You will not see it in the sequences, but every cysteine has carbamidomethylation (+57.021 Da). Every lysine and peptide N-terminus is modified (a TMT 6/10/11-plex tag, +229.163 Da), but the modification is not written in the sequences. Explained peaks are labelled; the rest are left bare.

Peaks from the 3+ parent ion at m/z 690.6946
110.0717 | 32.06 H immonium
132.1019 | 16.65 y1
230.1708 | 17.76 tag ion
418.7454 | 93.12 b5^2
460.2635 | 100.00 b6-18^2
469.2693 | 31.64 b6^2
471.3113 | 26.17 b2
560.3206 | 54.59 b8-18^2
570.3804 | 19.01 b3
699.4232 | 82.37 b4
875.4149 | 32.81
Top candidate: LQVEHTVTEEITDVDL 0.90
Mods: only the fixed ones
Monoisotopic mass: 2069.0731 Da
Intensity explained: 94%
Neutral mass: 2069.062 Da
Peptide ends: one end was not made by the enzyme

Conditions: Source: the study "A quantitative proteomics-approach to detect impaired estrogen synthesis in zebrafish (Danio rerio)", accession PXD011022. The sample was sourced from Danio rerio. Experimental condition: material: liver; time: 21 days exposure. Cleavage enzyme: trypsin. Mass spectrometer: Q Exactive.